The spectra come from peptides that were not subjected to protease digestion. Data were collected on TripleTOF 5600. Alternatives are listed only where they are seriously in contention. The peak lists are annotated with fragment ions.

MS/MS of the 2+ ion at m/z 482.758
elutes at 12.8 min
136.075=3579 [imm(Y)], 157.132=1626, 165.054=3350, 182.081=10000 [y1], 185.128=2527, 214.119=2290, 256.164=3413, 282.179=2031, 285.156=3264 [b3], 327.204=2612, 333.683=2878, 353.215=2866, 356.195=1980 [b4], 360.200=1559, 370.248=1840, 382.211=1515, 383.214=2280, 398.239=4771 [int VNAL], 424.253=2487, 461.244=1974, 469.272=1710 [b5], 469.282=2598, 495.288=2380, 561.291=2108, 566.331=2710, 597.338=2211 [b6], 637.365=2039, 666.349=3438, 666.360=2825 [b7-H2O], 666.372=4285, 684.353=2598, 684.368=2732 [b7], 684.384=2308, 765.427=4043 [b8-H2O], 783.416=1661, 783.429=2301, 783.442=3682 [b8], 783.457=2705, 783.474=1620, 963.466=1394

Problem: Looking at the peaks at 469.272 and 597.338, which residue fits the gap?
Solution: For a gap of 128.066, the match is glutamine (Q), with residue mass 128.059.

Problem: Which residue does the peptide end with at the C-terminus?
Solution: Y, that is, tyrosine.

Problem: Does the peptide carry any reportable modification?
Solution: None.

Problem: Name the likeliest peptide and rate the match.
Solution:
1) AVNALQSVY: 90%
2) AQAQLASLY: 5%
More than one peptide fits the precursor and some of the fragments.

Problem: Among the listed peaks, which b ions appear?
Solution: b3, b4, b5, b6, b7 and b8.

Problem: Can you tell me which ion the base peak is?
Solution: Peak m/z 182.081 -> y1: the last residue (Y), charge 1+.

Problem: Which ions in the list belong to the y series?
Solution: y1.